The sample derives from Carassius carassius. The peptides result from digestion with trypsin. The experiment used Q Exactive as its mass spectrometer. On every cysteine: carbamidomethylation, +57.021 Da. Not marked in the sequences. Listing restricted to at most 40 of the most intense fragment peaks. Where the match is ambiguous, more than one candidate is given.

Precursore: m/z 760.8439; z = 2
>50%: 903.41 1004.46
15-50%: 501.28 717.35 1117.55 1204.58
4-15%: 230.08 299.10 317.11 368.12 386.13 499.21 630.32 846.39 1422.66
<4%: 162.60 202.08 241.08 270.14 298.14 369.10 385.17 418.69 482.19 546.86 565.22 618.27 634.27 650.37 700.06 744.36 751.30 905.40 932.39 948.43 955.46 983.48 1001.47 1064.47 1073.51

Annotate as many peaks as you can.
{"y4": 501.28, "y5": 630.32, "y6": 717.35, "y7": 846.39, "y8": 903.41, "y9": 1004.46, "y10": 1117.55, "y11": 1204.58, "b2": 230.08, "b3": 317.11, "b6": 618.27, "b3-H2O": 299.10, "b4-H2O": 386.13, "b5-H2O": 499.21, "a2": 202.08}

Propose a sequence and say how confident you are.
1. DNSSLTGESEPQTR [99%]

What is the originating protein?
Sodium/potassium-transporting ATPase subunit alpha (LOC113045082, A0A6P6JMQ2, Carassius auratus), residues 236 to 249 (not unique: other genes encoding it, 13).

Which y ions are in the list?
y4, y5, y6, y7, y8, y9, y10 and y11.